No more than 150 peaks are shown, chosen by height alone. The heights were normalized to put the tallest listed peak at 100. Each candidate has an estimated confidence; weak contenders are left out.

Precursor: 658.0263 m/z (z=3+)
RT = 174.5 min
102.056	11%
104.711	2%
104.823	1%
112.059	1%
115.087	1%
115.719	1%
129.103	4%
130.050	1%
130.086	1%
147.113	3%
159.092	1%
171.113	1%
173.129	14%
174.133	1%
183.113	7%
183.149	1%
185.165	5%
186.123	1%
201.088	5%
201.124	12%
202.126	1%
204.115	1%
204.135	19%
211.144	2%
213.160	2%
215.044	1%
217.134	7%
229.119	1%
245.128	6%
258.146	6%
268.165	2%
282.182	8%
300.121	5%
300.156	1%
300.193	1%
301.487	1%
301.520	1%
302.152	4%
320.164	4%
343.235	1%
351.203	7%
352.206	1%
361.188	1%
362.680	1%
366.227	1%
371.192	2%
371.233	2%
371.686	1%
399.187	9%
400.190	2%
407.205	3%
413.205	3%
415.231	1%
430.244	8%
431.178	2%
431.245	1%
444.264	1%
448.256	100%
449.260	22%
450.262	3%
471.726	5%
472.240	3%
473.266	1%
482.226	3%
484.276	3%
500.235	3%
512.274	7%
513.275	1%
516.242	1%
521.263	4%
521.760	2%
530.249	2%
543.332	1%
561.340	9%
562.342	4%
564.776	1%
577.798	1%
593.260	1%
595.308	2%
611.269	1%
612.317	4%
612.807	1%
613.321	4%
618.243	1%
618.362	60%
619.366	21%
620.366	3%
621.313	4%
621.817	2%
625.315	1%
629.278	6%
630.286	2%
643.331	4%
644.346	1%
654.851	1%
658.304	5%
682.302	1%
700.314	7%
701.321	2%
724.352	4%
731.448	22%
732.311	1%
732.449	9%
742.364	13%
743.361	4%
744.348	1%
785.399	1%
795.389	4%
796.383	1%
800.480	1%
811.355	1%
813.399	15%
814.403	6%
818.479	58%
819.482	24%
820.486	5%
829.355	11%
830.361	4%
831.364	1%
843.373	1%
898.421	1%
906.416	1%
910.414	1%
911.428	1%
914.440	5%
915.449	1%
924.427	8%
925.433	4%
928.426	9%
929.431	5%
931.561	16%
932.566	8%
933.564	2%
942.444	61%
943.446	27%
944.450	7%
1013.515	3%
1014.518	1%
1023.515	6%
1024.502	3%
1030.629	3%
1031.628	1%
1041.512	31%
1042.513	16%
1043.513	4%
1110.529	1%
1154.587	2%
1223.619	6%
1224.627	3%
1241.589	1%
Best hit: LPSDVTEAEVISLGLPFGK (fairly confident); or PLSDVTEAEVISLGLPFGK (doubtful)
PTMs: none | Elemental formula: C90H146N20O29 | Mass error: +0.3 ppm | Bonds covered: 16 of 18 | Order not shown by the fragments: L1-P2, S3-D4
Explained peaks, taking the likeliest candidate:
  102.056 immonium E
  129.103 y(1)-H2O
  130.086 y(1)-NH3
  147.113 y(1)
  171.113 int(LG)
  173.129 int(VT-CO)
  174.133 int(VT-CO) iso1
  183.113 int(VT-H2O)
  183.149 a(2)
  185.165 int(VI-CO)
  186.123 y(2)-H2O
  201.088 int(EA)
  201.124 int(VT)
  202.126 int(VT) iso1
  204.135 y(2)
  211.144 b(2)
  213.160 int(VI)
  217.134 int(PF-CO)
  229.119 int(EV)
  245.128 int(PF)
  258.146 int(SLG)
  268.165 int(GLP)
  282.182 int(VIS-H2O)
  300.121 int(PSD)
  300.156 int(AEV)
  300.193 int(VIS)
  302.152 int(PFG)
  351.203 y(3)
  352.206 y(3) iso1
  366.227 y(7)++
  371.233 int(ISLG)
  399.187 int(PSDV)
  400.190 int(PSDV) iso1
  413.205 b(4)
  430.244 y(4)-H2O
  431.178 int(TEAE)
  431.245 y(4)-H2O iso1
  448.256 y(4)
  449.260 y(4) iso1
  450.262 y(4) iso2
  484.276 a(5)
  500.235 int(PSDVT)
  512.274 b(5)
  513.275 b(5) iso1
  561.340 y(5)
  562.342 y(5) iso1
  595.308 b(6)-H2O
  613.321 b(6)
  618.362 y(6)
  619.366 y(6) iso1
  620.366 y(6) iso2
  629.278 int(PSDVTE)
  630.286 int(PSDVTE) iso1
  724.352 b(7)-H2O
  731.448 y(7)
  732.449 y(7) iso1
  742.364 b(7)
  795.389 b(8)-H2O
  813.399 b(8)
  814.403 b(8) iso1
  818.479 y(8)
  819.482 y(8) iso1
  820.486 y(8) iso2
  924.427 b(9)-H2O
  925.433 b(9)-H2O iso1
  931.561 y(9)
  932.566 y(9) iso1
  933.564 y(9) iso2
  942.444 b(9)
  943.446 b(9) iso1
  944.450 b(9) iso2
  1013.515 a(10)
  1014.518 a(10) iso1
  1030.629 y(10)
  1031.628 y(10) iso1
  1041.512 b(10)
  1042.513 b(10) iso1
  1043.513 b(10) iso2
  1154.587 b(11)
  1223.619 b(12)-H2O
  1224.627 b(12)-H2O iso1

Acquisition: Experimental condition: organism: Gallus gallus; fraction: high-pH fraction 7. Digestion: trypsin. MS instrument: Q Exactive | fragmentation: HCD.